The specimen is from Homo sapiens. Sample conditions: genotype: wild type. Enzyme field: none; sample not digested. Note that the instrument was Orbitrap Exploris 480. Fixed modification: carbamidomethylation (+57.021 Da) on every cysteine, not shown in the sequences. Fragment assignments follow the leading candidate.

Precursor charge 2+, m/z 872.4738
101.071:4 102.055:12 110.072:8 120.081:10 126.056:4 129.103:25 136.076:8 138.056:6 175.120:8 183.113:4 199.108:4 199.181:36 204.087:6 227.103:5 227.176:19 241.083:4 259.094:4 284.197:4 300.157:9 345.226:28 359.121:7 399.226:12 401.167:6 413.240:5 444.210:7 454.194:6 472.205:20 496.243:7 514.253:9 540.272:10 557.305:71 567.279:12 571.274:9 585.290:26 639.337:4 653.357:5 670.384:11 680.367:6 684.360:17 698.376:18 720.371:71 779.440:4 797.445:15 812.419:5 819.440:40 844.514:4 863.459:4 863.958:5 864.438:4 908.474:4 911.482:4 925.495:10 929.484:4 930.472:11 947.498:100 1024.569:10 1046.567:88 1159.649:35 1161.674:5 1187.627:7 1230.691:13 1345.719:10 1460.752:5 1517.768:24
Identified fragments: 175.120 -> y1 +R, 345.226 -> y3 +GI, 557.305 -> y5 +PD, 720.371 -> y6 +Y, 819.440 -> y7 +V, 947.498 -> y8 +Q, 1046.567 -> y9 +V, 1159.649 -> y10 +L, 1230.691 -> y11 +A, 1345.719 -> y12 +D, 1460.752 -> y13 +D, 1517.768 -> y14 +G, 227.176 -> b2 +LL, 284.197 -> b3 +G, 399.226 -> b4 +D, 514.253 -> b5 +D, 585.290 -> b6 +A, 698.376 -> b7 +L, 797.445 -> b8 +V, 925.495 -> b9 +Q, 1024.569 -> b10 +V, 1187.627 -> b11 +Y, 929.484 -> y8-H2O, 930.472 -> y8-NH3, 496.243 -> b5-H2O, 567.279 -> b6-H2O, 680.367 -> b7-H2O, 779.440 -> b8-H2O, 908.474 -> b9-NH3, 199.181 -> a2, 670.384 -> a7, 863.459 -> prec-H2O++, 863.958 -> prec-NH3++, 300.157 -> internal DAL, 359.121 -> internal GDDA, 401.167 -> internal LGDD, 101.071 -> imm. Q, 136.076 -> imm. Y
Leading candidate: LLGDDALVQVYPDGIR (high)
Modified residues: none; Formula: C78H126N20O25; Calculated monoisotopic mass: 1742.9203 Da; Error: +7.3 ppm; Explained intensity: 80%; Cleavages seen: 12 of 15; Protein match: Splicing factor 3B subunit 3 (SF3B3, Q15393); Residues the ladder does not order: P12-D13, G14-I15